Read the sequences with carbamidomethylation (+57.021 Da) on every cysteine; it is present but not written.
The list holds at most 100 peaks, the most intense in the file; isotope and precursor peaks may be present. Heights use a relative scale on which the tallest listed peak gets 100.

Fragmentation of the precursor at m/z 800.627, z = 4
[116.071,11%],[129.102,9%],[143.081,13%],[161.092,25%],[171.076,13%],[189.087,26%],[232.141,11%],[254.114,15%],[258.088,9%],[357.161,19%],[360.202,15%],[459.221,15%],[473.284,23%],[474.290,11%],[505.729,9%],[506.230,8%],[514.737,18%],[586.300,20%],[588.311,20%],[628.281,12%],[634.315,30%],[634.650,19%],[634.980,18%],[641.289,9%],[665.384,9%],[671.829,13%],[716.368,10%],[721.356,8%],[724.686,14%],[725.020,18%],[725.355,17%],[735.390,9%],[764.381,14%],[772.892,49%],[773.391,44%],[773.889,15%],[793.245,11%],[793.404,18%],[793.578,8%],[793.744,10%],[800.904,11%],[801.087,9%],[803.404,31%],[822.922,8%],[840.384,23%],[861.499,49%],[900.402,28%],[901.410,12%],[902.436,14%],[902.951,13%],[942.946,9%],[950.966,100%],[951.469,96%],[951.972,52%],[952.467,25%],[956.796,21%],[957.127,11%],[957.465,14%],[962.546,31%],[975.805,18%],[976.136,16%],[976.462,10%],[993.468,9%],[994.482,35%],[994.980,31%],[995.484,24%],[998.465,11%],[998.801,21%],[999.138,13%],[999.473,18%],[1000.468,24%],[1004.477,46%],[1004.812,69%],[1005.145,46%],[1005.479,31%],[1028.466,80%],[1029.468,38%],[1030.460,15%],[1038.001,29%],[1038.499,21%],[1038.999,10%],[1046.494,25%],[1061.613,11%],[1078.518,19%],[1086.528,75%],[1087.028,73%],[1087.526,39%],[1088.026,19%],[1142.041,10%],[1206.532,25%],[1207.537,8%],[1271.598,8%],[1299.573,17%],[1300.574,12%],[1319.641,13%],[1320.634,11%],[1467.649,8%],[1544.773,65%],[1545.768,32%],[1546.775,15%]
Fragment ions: y(2) +GR at 232.141, y(3) +Q at 360.202, y(4) +I at 473.284, y(5) +D at 588.311, y(6) +Q at 716.368, y(7) +S at 803.404, y(11) at 1206.532, y(14) +PKL at 1544.773, y(14)++ at 772.892, y(16)++ +CV at 902.436, y(17)++ +P at 950.966, y(17)+++ at 634.315, y(18)++ +S at 994.482, y(19)++ +S at 1038.001, y(20)++ +P at 1086.528, y(20)+++ at 724.686, y(28)+++ at 1004.477, b(2) +ST at 189.087, b(6) at 586.300, b(9) +PGC at 900.402, b(10) +Q at 1028.466, b(10)++ at 514.737, b(13) +PSS at 1299.573, y(14)-NH3++ at 764.381, y(21)-NH3++ at 1142.041, b(2)-H2O at 171.076, b(10)-H2O++ at 505.729, b(13)-H2O++ at 641.289, a(2) at 161.092, a(10) at 1000.468, int. PCV at 357.161, int. PSSPCV at 628.281, y(4) isotope at 474.290, b(10)-H2O++ isotope at 506.230, y(17)+++ isotope at 634.650, y(17)+++ 2nd isotope at 634.980, y(20)+++ isotope at 725.020, y(20)+++ 2nd isotope at 725.355, y(14)++ isotope at 773.391, y(14)++ 2nd isotope at 773.889, b(9) isotope at 901.410, y(17)++ isotope at 951.469, y(17)++ 2nd isotope at 951.972, y(17)++ 3rd isotope at 952.467, y(18)++ isotope at 994.980, y(18)++ 2nd isotope at 995.484, y(28)+++ isotope at 1004.812, y(28)+++ 2nd isotope at 1005.145, y(28)+++ 3rd isotope at 1005.479, b(10) isotope at 1029.468, y(19)++ isotope at 1038.499, y(19)++ 2nd isotope at 1038.999, y(20)++ isotope at 1087.028, y(20)++ 2nd isotope at 1087.526, y(20)++ 3rd isotope at 1088.026, y(11) isotope at 1207.537, b(13) isotope at 1300.574, y(14) isotope at 1545.768, y(14) 2nd isotope at 1546.775
Possible sequences:
1. STSGPRPGCQPSSPCVPKLSNSDSQDIQGR, firm, 99%
Modifications: only the fixed ones
Formula: C128H211N43O49S2
Calculated mass: 3198.4782 Da
Bonds covered: 16 of 29
Protein match: TRAF-type zinc finger domain-containing protein 1 (TRAFD1, O14545)
Residues: 468-497
Measured neutral mass: 3198.479 Da
Residues whose order the peaks leave open: S1-T2, S3-R6, P7-C9, C15-V16, P17-L19, S20-D23, G29-R30

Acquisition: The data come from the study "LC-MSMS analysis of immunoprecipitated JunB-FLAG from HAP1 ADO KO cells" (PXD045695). Organism: Homo sapiens. Experimental condition: strain: HAP1; material: cells; genotype: ADO knockout, transfected with JUNB-FLAG plasmid; health: chronic myelogenous leukemia derived cell line; treatment: non-targeting control siRNA; dose: 25 nM siRNA; medium: IMDM; extract: JUNB-FLAG immunoprecipitation (Flag-Trap), Arg-C digest. The measurements used Orbitrap Eclipse as the mass spectrometer and HCD for fragmentation.